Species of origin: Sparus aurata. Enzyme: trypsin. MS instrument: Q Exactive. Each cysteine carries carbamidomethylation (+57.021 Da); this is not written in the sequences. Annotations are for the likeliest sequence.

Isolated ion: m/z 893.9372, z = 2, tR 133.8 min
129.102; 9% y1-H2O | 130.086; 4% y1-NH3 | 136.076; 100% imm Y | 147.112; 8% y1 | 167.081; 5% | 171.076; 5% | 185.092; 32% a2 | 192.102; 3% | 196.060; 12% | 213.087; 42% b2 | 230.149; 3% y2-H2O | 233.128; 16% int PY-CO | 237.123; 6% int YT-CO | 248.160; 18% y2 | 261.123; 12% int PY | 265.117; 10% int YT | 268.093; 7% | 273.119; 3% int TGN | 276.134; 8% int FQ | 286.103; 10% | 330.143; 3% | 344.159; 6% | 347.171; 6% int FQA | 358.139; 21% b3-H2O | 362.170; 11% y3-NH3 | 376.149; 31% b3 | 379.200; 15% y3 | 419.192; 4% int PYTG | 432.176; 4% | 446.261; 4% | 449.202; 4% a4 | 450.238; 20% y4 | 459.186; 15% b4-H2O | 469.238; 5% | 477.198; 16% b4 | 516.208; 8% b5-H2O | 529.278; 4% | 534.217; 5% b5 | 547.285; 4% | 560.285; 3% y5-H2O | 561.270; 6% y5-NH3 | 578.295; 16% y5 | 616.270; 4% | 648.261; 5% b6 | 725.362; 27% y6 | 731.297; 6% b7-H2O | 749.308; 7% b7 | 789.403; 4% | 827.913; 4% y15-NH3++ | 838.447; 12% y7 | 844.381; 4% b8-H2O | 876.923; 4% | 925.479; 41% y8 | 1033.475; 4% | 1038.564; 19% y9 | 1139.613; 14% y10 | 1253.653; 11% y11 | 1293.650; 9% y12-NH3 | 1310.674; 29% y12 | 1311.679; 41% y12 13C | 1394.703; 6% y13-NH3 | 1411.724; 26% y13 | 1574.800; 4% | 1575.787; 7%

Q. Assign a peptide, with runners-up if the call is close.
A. {"DPYTGNTISLFQAMTK": "secure"}